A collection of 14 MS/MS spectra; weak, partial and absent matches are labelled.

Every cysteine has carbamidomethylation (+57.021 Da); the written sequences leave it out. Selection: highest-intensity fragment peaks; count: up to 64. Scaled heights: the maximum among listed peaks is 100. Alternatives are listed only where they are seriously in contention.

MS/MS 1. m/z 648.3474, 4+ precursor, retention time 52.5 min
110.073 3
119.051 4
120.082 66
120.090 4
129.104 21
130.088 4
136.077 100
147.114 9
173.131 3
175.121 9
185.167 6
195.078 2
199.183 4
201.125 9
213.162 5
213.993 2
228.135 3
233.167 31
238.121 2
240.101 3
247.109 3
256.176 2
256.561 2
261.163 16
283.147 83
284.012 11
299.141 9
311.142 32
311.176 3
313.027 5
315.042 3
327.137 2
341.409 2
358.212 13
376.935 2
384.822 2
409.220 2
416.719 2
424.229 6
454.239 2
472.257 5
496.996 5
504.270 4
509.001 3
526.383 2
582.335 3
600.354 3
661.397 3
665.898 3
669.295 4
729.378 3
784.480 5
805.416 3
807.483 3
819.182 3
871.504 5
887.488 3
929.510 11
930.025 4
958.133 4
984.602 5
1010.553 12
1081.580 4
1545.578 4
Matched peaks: 147.11 [y1] | 261.16 [y2] | 358.21 [y3] | 472.26 [y4] | 600.35 [y5] | 784.48 [y7] | 984.60 [y9] | 871.50 [y17++] | 1010.55 [y19++] | 311.14 [b2] | 424.23 [b3] | 129.10 [y1-H2O] | 130.09 [y1-NH3] | 283.15 [a2] | 173.13 [int(TV-CO)] | 201.13 [int(TV)] | 120.08 [imm. F] | 136.08 [imm. Y]
Proposed peptides:
1. YFLFYDGETVSGKVSLALKNPNK | 0.90
Matched intensity: 66%; Precursor neutral mass: 2589.360 Da

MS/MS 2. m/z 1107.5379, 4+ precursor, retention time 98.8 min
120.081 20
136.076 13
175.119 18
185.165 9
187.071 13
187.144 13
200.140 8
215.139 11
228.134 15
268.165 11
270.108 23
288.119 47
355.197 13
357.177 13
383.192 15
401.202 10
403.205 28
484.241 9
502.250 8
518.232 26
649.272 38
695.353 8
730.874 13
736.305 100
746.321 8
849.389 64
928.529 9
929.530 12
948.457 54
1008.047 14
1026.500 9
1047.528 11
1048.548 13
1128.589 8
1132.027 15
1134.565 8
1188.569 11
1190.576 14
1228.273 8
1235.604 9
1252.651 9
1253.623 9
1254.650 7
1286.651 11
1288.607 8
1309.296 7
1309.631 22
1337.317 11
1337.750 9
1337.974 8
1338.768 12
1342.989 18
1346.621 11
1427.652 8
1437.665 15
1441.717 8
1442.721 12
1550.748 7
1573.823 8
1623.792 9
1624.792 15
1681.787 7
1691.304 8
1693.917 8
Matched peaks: 175.12 [y1] | 403.21 [y3] | 518.23 [y4] | 649.27 [y5] | 736.31 [y6] | 849.39 [y7] | 948.46 [y8] | 1047.53 [y9] | 1134.57 [y10] | 1235.60 [y11] | 1437.67 [y13] | 1550.75 [y14] | 1132.03 [y20++] | 1188.57 [y21++] | 1288.61 [y23++] | 1427.65 [y25++] | 1309.30 [y34+++] | 1342.99 [y35+++] | 187.07 [b2] | 288.12 [b3] | 401.20 [b4] | 502.25 [b5] | 746.32 [b7] | 695.35 [b12++] | 730.87 [b13++] | 1573.82 [b14] | 1026.50 [b18++] | 270.11 [b3-H2O] | 383.19 [b4-H2O] | 484.24 [b5-H2O] | 1442.72 [b13-H2O] | 1681.79 [b30-H2O++] | 187.14 [int(TL-CO)] | 200.14 [int(IN-CO)] | 215.14 [int(TL)] | 228.13 [int(IN)] | 357.18 [int(EIN)] | 120.08 [imm. F] | 136.08 [imm. Y] | 1309.63 [y34+++ iso1]
Proposed peptides:
1. ADTLTDEINFLRALYDAELSQMQTHISDTSVVLSMDNNR | 0.99
Matched intensity: 75%; Precursor neutral mass: 4426.122 Da

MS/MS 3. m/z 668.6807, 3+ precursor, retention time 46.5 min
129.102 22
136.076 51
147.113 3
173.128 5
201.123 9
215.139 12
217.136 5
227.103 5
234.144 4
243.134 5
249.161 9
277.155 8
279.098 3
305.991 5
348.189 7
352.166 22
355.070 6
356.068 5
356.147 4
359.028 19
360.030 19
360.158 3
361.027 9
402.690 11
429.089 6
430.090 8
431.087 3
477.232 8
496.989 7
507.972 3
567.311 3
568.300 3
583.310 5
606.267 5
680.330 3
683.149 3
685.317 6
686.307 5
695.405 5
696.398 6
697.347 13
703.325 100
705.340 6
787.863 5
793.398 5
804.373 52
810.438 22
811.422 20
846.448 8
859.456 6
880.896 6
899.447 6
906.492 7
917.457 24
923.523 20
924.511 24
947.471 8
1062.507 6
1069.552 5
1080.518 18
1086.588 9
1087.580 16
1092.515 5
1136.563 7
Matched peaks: 147.11 [y1] | 234.14 [y2] | 348.19 [y3] | 477.23 [y4] | 606.27 [y5] | 703.33 [y6] | 352.17 [y6++] | 804.37 [y7] | 402.69 [y7++] | 917.46 [y8] | 1080.52 [y9] | 583.31 [b5] | 697.35 [b6] | 810.44 [b7] | 923.52 [b8] | 1086.59 [b9] | 129.10 [y1-H2O] | 685.32 [y6-H2O] | 686.31 [y6-NH3] | 899.45 [y8-H2O] | 1062.51 [y9-H2O] | 680.33 [b6-NH3] | 793.40 [b7-NH3] | 906.49 [b8-NH3] | 1069.55 [b9-NH3] | 201.12 [a2] | 215.14 [int(LT)] | 227.10 [int(PE)] | 249.16 [int(LY-CO)] | 277.16 [int(LY)] | 356.15 [int(PEE)] | 567.31 [int(PENLL)] | 136.08 [imm. Y]
Proposed peptides:
1. DLKPENLLYLTPEENSK with an M+1 precursor | 0.90
Matched intensity: 67%; Precursor neutral mass: 2003.020 Da (M+1 peak)

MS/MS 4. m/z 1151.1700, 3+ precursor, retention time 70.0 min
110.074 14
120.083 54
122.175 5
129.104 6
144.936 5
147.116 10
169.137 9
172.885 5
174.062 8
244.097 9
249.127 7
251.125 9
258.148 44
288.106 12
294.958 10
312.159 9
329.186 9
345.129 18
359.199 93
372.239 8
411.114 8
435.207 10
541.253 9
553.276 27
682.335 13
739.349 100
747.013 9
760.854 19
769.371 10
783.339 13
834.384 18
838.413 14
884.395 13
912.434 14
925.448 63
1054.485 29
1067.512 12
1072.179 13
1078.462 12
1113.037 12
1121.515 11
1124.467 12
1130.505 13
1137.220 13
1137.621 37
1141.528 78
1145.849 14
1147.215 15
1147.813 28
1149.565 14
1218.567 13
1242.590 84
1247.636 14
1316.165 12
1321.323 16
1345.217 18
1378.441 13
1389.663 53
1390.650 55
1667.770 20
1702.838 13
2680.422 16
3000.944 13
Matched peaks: 147.12 [y1] | 359.20 [y3] | 553.28 [y5] | 682.34 [y6] | 739.35 [y7] | 838.41 [y8] | 925.45 [y9] | 1054.49 [y10] | 1141.53 [y11] | 1242.59 [y12] | 1389.66 [y13] | 760.85 [y14++] | 1667.77 [y15] | 834.38 [y15++] | 912.43 [y17++] | 129.10 [y1-H2O] | 783.34 [b8-NH3] | 884.40 [b17-NH3++] | 244.10 [int(GEG)] | 249.13 [int(FT)] | 312.16 [int(PVD)] | 110.07 [imm. H] | 120.08 [imm. F]
Proposed peptides:
1. M[Oxidation]NGPVDGLCDHSLSEGVFMFTSESVGEGHPDK | 0.90
Matched intensity: 57%; Precursor neutral mass: 3450.488 Da

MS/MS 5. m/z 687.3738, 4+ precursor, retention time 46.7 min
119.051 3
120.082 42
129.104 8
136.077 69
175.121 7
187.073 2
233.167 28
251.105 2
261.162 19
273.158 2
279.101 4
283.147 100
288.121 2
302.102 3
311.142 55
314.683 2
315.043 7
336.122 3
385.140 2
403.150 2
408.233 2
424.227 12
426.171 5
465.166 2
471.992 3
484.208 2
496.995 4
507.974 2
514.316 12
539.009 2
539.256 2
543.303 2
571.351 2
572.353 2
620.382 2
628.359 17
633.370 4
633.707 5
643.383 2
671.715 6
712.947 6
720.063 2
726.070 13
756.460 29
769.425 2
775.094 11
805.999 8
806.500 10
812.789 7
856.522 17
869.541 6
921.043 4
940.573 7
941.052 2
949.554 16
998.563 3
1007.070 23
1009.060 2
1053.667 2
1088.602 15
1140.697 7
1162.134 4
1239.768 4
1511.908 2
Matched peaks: 175.12 [y1] | 514.32 [y4] | 628.36 [y5] | 314.68 [y5++] | 756.46 [y6] | 869.54 [y7] | 940.57 [y8] | 1053.67 [y9] | 1140.70 [y10] | 1239.77 [y11] | 620.38 [y11++] | 712.95 [y13++] | 1511.91 [y14] | 806.00 [y15++] | 856.52 [y16++] | 571.35 [y16+++] | 921.04 [y17++] | 949.55 [y18++] | 633.37 [y18+++] | 1007.07 [y19++] | 671.72 [y19+++] | 1088.60 [y20++] | 726.07 [y20+++] | 1162.13 [y21++] | 775.09 [y21+++] | 812.79 [y22+++] | 311.14 [b2] | 424.23 [b3] | 998.56 [y19-NH3++] | 283.15 [a2] | 187.07 [int(GE)] | 233.17 [int(FL-CO)] | 251.11 [int(YD-CO)] | 261.16 [int(FL)] | 273.16 [int(SGK)] | 279.10 [int(YD)] | 288.12 [int(GET)] | 302.10 [int(DGE)] | 336.12 [int(YDG)] | 403.15 [int(DGET)] | 408.23 [int(FLF)] | 426.17 [int(FYD)] | 465.17 [int(YDGE)] | 539.26 [int(LFYD)] | 120.08 [imm. F] | 136.08 [imm. Y] | 633.71 [y18+++ iso1] | 806.50 [y15++ iso1]
Proposed peptides:
1. YFLFYDGETVSGKVSLALKNPNKR | 0.99
Matched intensity: 93%; Precursor neutral mass: 2745.466 Da

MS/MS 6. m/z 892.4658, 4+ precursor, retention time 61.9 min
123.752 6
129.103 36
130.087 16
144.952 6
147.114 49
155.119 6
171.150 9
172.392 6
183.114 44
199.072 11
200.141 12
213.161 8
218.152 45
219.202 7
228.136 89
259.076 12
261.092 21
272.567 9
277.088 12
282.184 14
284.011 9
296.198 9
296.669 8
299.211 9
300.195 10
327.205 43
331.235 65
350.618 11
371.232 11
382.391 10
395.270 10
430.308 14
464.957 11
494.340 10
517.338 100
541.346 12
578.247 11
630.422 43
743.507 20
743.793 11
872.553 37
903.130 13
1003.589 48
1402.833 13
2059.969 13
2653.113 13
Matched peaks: 147.11 [y1] | 218.15 [y2] | 331.24 [y3] | 430.31 [y4] | 517.34 [y5] | 630.42 [y6] | 743.51 [y7] | 872.55 [y8] | 1003.59 [y9] | 228.14 [b3] | 327.21 [b4] | 129.10 [y1-H2O] | 130.09 [y1-NH3] | 200.14 [a3] | 299.21 [a4] | 213.16 [int(VL)] | 261.09 [int(ME)] | 282.18 [int(LSV-H2O)] | 300.20 [int(LSV)] | 371.23 [int(SVLA)]
Proposed peptides:
1. GAVVVLNM[Oxidation]VEASREIASTLMESEMMEILSVLAK | 0.35
2. GAVVVLNMVEASREIASTLM[Oxidation]ESEMMEILSVLAK | 0.35
3. GAVVVLNMVEASREIASTLMESEM[Oxidation]MEILSVLAK | 0.20
The doubt is over which residue is modified.
Precursor neutral mass: 3565.834 Da

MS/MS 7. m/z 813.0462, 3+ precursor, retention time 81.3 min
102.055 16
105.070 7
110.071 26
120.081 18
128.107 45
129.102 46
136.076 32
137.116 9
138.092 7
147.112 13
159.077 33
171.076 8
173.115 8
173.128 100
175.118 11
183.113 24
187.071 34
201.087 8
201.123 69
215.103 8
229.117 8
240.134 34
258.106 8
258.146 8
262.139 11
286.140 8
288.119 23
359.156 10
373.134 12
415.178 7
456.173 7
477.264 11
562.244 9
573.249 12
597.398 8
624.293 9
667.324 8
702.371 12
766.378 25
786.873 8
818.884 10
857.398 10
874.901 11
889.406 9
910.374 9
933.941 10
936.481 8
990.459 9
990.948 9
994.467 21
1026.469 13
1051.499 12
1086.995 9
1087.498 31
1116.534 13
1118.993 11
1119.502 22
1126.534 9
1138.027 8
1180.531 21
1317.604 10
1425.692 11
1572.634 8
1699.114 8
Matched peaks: 147.11 [y1] | 262.14 [y2] | 477.26 [y4] | 624.29 [y5] | 766.38 [y7] | 936.48 [y9] | 1051.50 [y10] | 1180.53 [y11] | 1317.60 [y12] | 818.88 [y15++] | 990.46 [y18++] | 1118.99 [y21++] | 201.12 [b2] | 258.15 [b3] | 573.25 [b6] | 129.10 [y1-H2O] | 1425.69 [y14-CH4SO] | 874.90 [y16-NH3++] | 183.11 [b2-H2O] | 240.13 [b3-H2O] | 173.13 [a2] | 159.08 [int(TG)] | 187.07 [int(GE)] | 201.09 [int(EA)] | 215.10 [int(DV)] | 229.12 [int(VE)] | 258.11 [int(GEA)] | 286.14 [int(ADV)] | 288.12 [int(TGE)] | 359.16 [int(TGEA)] | 373.13 [int(GEAD)] | 415.18 [int(EADV)] | 102.06 [imm. E] | 110.07 [imm. H] | 120.08 [imm. F] | 1119.50 [y21++ iso1]
Proposed peptides:
1. VTGEADVEFATHEDAVAAM[Oxidation]SKDK | 0.99
Matched intensity: 67%; Precursor neutral mass: 2436.117 Da

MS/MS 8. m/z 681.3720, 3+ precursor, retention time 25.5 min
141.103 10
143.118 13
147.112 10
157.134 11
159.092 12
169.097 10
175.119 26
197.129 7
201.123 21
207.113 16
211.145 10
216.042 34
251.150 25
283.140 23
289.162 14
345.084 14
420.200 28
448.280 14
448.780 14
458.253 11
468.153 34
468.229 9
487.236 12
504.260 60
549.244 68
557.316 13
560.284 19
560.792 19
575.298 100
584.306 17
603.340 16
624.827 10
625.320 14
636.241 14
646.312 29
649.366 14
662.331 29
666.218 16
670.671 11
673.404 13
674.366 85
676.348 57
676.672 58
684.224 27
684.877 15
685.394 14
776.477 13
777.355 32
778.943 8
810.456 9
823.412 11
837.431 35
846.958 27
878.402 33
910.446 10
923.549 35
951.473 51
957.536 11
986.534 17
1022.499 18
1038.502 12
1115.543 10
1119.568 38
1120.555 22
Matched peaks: 175.12 [y1] | 504.26 [y4] | 575.30 [y5] | 674.37 [y6] | 837.43 [y7] | 951.47 [y8] | 1022.50 [y9] | 1119.57 [y10] | 560.28 [y10++] | 251.15 [b2] | 776.48 [b7] | 923.55 [b8] | 603.34 [b11++] | 684.88 [b12++] | 487.24 [y4-NH3] | 141.10 [int(PA-CO)] | 169.10 [int(PA)] | 283.14 [int(PAN)]
Proposed peptides:
1. LHNKLGLFPANYVAPMTR | 0.99
Matched intensity: 40%; Precursor neutral mass: 2041.094 Da

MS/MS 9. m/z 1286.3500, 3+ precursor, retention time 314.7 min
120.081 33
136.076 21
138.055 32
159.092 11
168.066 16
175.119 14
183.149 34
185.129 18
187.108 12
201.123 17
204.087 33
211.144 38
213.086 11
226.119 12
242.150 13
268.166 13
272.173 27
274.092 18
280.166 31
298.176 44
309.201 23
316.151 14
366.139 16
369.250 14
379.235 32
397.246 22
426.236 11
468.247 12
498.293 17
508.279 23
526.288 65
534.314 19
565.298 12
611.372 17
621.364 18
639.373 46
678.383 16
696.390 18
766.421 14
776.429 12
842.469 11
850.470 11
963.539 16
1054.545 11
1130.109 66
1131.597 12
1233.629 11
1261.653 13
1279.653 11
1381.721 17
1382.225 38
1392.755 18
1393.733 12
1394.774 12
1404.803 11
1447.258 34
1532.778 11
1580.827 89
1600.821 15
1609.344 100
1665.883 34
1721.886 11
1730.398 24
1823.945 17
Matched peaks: 175.12 [y1] | 272.17 [y2] | 1279.65 [y11] | 1392.76 [y12] | 1130.11 [y20++] | 1381.72 [y25++] | 1447.26 [y26++] | 1580.83 [y29++] | 1609.34 [y30++] | 1665.88 [y31++] | 1730.40 [y32++] | 211.14 [b2] | 298.18 [b3] | 397.25 [b4] | 526.29 [b5] | 639.37 [b6] | 696.39 [b7] | 850.47 [b9] | 963.54 [b10] | 1261.65 [y11-H2O] | 1600.82 [y30-NH3++] | 1721.89 [y32-NH3++] | 280.17 [b3-H2O] | 379.24 [b4-H2O] | 508.28 [b5-H2O] | 621.36 [b6-H2O] | 678.38 [b7-H2O] | 183.15 [a2] | 369.25 [a4] | 498.29 [a5] | 611.37 [a6] | 185.13 [int(AI)] | 187.11 [int(SV)] | 201.12 [int(LS)] | 242.15 [int(IQ)] | 268.17 [int(LGP)] | 316.15 [int(SVE)] | 120.08 [imm. F] | 136.08 [imm. Y] | 1382.23 [y25++ iso1]
Proposed peptides:
1. PLSVELGPGIMGAIFDGIQRPLSDISSQTQSIYIPR with an M+1 precursor | 0.90
Matched intensity: 76%; Precursor neutral mass: 3856.028 Da (M+1 peak)

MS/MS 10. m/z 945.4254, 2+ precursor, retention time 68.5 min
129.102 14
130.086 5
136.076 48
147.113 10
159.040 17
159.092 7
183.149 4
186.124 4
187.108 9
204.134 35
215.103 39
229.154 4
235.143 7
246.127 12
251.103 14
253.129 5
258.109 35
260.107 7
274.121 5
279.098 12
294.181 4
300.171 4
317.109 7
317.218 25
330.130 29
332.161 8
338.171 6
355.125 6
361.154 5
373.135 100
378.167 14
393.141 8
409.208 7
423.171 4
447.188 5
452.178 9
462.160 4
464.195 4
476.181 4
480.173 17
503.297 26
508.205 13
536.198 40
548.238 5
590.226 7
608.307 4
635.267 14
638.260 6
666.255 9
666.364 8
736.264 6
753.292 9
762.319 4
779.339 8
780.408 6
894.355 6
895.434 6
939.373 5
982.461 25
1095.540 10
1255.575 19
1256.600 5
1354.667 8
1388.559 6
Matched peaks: 147.11 [y1] | 204.13 [y2] | 317.22 [y3] | 503.30 [y4] | 666.36 [y5] | 780.41 [y6] | 895.43 [y7] | 982.46 [y8] | 1095.54 [y9] | 1255.58 [y10] | 159.04 [b1] | 258.11 [b2] | 373.14 [b3] | 536.20 [b4] | 635.27 [b5] | 129.10 [y1-H2O] | 130.09 [y1-NH3] | 186.12 [y2-H2O] | 187.11 [y2-NH3] | 355.13 [b3-H2O] | 508.21 [a4] | 215.10 [int(VD)] | 246.13 [int(CI-CO)] | 251.10 [int(DY-CO)] | 260.11 [int(VC)] | 274.12 [int(CI)] | 279.10 [int(DY)] | 300.17 [int(WL)] | 317.11 [int(SDN)] | 361.15 [int(CIS)] | 378.17 [int(VDY)] | 393.14 [int(DNY)] | 423.17 [int(YVC)] | 464.20 [int(NYW)] | 476.18 [int(CISD)] | 480.17 [int(SDNY)] | 136.08 [imm. Y] | 159.09 [imm. W]
Proposed peptides:
1. [Carbamyl]-DVDYVCISDNYWLGK | 0.99
Matched intensity: 78%; Precursor neutral mass: 1888.836 Da

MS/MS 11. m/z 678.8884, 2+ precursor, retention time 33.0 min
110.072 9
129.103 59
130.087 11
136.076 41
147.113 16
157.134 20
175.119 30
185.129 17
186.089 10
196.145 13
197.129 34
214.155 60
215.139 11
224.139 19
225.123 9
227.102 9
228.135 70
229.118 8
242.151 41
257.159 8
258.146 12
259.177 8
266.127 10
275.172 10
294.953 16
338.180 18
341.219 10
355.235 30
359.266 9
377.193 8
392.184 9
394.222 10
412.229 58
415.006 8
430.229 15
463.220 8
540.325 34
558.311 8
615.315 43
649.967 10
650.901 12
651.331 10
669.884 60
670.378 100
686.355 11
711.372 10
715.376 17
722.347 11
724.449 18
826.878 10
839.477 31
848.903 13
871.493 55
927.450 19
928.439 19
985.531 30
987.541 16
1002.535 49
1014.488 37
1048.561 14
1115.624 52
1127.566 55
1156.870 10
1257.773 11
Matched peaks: 147.11 [y1] | 275.17 [y2] | 412.23 [y3] | 540.33 [y4] | 724.45 [y6] | 839.48 [y7] | 1002.54 [y8] | 1115.62 [y9] | 558.31 [y9++] | 242.15 [b2] | 355.24 [b3] | 129.10 [y1-H2O] | 130.09 [y1-NH3] | 257.16 [y2-H2O] | 258.15 [y2-NH3] | 394.22 [y3-H2O] | 224.14 [b2-H2O] | 225.12 [b2-NH3] | 615.32 [b5-H2O] | 686.36 [b6-H2O] | 214.16 [a2] | 669.88 [parent-H2O++] | 670.38 [parent-NH3++] | 157.13 [int(AI-CO)] | 185.13 [int(AI)] | 266.13 [int(HQ)] | 392.18 [int(LYD)] | 463.22 [int(LYDA)] | 110.07 [imm. H] | 136.08 [imm. Y]
Proposed peptides:
1. QLLYDAIKHQK | 0.99
Matched intensity: 58%; Precursor neutral mass: 1355.762 Da

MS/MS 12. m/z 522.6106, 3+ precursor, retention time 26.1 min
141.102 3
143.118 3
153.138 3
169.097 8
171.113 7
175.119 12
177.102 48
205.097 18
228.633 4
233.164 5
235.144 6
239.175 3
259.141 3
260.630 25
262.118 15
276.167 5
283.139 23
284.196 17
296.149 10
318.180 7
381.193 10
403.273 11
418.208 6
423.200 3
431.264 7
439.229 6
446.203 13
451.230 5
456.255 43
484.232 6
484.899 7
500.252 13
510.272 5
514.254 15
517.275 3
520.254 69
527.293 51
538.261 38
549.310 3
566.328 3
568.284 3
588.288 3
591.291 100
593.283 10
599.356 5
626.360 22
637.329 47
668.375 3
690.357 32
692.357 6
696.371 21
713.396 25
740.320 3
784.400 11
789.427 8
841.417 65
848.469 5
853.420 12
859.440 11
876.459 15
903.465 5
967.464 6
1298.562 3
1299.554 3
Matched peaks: 175.12 [y1] | 276.17 [y2] | 423.20 [y3] | 520.25 [y4] | 260.63 [y4++] | 591.29 [y5] | 296.15 [y5++] | 690.36 [y6] | 853.42 [y7] | 967.46 [y8] | 484.23 [y8++] | 568.28 [y10++] | 171.11 [b2] | 284.20 [b3] | 431.26 [b4] | 599.36 [b6] | 713.40 [b7] | 876.46 [b8] | 259.14 [y2-NH3] | 456.26 [y4-CH4SO] | 228.63 [y4-CH4SO++] | 527.29 [y5-CH4SO] | 626.36 [y6-CH4SO] | 789.43 [y7-CH4SO] | 418.21 [y7-H2O++] | 903.47 [y8-CH4SO] | 696.37 [b7-NH3] | 859.44 [b8-NH3] | 143.12 [a2] | 403.27 [a4] | 848.47 [a8] | 141.10 [int(PA-CO)] | 169.10 [int(PA)] | 283.14 [int(PAN)] | 318.18 [int(GLF)] | 446.20 [int(PANY)]
Proposed peptides:
1. LGLFPANYVAPM[Oxidation]TR | 0.99
Matched intensity: 63%; Precursor neutral mass: 1564.810 Da

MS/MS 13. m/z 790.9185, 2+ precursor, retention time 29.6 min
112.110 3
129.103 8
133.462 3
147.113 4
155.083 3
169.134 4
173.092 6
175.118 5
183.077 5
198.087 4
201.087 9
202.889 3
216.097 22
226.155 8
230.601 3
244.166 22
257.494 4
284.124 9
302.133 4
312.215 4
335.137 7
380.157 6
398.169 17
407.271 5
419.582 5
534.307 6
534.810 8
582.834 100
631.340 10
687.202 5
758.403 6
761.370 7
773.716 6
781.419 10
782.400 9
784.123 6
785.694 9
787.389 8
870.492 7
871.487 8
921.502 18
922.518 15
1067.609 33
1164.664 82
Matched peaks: 147.11 [y1] | 244.17 [y2] | 758.40 [y6] | 871.49 [y7] | 1067.61 [y9] | 534.31 [y9++] | 1164.66 [y10] | 582.83 [y10++] | 201.09 [b2] | 302.13 [b3] | 129.10 [y1-H2O] | 226.16 [y2-H2O] | 631.34 [y11-NH3++] | 183.08 [b2-H2O] | 284.12 [b3-H2O] | 398.17 [b4-H2O] | 173.09 [a2] | 781.42 [parent-H2O++] | 198.09 [int(TN-H2O)] | 216.10 [int(TN)] | 534.81 [y9++ iso1]
Proposed peptides:
1. EATNPPVIQEEKPK with an M+1 precursor | 0.90
Matched intensity: 73%; Precursor neutral mass: 1579.822 Da (M+1 peak)

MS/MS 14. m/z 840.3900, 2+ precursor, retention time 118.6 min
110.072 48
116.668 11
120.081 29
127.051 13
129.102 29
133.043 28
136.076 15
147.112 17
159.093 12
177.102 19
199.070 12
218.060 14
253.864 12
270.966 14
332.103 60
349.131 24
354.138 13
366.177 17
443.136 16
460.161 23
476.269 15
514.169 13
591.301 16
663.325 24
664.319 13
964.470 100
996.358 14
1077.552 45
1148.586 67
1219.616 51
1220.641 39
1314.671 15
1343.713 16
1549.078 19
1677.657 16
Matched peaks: 147.11 [y1] | 476.27 [y4] | 591.30 [y5] | 964.47 [y8] | 1077.55 [y9] | 1148.59 [y10] | 1219.62 [y11] | 218.06 [b2] | 332.10 [b3] | 460.16 [b4] | 129.10 [y1-H2O] | 443.14 [b4-NH3] | 514.17 [b5-NH3] | 133.04 [a1]
Proposed peptides:
1. CGNQAAIMELDDTLK with an M+1 precursor | 0.90
Matched intensity: 55%; Precursor neutral mass: 1678.765 Da (M+1 peak)

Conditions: Sample origin: Homo sapiens. Peptides were generated by digestion with trypsin. Precursor fragmentation: HCD.